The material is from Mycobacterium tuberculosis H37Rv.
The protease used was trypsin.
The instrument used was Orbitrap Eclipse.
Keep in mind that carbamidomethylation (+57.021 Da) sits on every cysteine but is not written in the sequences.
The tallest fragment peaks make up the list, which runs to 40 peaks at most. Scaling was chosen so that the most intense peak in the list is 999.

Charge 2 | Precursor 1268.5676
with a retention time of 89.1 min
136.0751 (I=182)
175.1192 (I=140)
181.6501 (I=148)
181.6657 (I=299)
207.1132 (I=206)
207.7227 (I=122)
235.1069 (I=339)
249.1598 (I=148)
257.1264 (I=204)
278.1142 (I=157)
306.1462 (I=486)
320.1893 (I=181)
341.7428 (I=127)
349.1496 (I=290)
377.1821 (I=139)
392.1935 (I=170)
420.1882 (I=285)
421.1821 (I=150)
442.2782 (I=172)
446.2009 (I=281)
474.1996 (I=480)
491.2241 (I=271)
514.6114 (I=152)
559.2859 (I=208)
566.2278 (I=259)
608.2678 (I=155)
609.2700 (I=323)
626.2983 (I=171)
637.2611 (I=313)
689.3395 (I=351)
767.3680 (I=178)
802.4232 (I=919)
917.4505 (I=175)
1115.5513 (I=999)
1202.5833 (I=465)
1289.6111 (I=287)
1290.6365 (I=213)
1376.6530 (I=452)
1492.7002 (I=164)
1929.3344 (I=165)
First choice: YAAANYIYDDSSSPTDLCSGPLR
Probability correct: 0.99
Calculated mass: 2535.1224 Da
Precursor mass error: -0.7 ppm
Intensity explained: 69%
Backbone bonds with an ion: 14 of 22
Organism: Mycobacterium tuberculosis
Order not shown by the fragments: Y1-A2, Y6-I7, Y8-D10, P14-T15, C18-S19, G20-L22
Assignments:
175.1192 y1
442.2782 y4
689.3395 y6
802.4232 y7
917.4505 y8
1115.5513 y10
1202.5833 y11
1289.6111 y12
1376.6530 y13
235.1069 b2
306.1462 b3
377.1821 b4
491.2241 b5
767.3680 b7
474.1996 b5-NH3
637.2611 b6-NH3
207.1132 a2
257.1264 internal AAN
278.1142 internal NY
349.1496 internal ANY
420.1882 internal AANY
136.0751 imm Y